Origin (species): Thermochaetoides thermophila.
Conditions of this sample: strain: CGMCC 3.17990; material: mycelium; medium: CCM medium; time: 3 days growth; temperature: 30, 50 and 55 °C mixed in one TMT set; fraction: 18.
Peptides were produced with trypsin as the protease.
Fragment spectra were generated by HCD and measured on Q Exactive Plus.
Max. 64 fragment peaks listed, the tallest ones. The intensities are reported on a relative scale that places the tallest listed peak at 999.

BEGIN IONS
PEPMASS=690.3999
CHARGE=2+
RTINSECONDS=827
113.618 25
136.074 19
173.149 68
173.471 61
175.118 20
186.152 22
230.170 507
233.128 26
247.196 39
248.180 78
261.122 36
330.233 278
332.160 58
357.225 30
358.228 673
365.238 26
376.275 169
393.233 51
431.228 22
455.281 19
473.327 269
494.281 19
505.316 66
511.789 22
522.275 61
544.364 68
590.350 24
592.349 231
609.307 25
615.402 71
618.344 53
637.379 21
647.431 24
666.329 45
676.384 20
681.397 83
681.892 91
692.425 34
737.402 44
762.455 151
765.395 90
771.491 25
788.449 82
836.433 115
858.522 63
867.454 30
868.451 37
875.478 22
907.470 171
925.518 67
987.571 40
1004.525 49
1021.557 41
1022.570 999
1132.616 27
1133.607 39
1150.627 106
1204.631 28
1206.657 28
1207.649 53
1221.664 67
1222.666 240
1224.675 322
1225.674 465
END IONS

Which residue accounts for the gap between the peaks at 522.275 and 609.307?
Subtraction gives 87.032, which matches the residue mass of serine (S) (87.032).

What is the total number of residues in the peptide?
Its length is 9 residues.

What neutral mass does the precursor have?
Mass (neutral) 1378.785 Da, computed as (m/z − 1.00728) × 2.

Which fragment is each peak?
{"y1 +K(tmt)": 376.275, "y2 +P": 473.327, "y3 +A": 544.364, "y4 +A": 615.402, "y6 +GV": 771.491, "y7 +S": 858.522, "y8 +E": 987.571, "y8^2+": 494.281, "b1 +(tmt)-Y": 393.233, "b2 +E": 522.275, "b3 +S": 609.307, "b4 +G": 666.329, "b5 +V": 765.395, "b6 +A": 836.433, "b7 +A": 907.470, "b8 +P": 1004.525, "a1": 365.238, "a5": 737.402, "p-H2O^2+": 681.397, "p-NH3^2+": 681.892, "immonium Y": 136.074, "whole tag": 230.170}

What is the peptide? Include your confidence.
(tmt)-YESGVAAPK(tmt)
Conf.: 0.99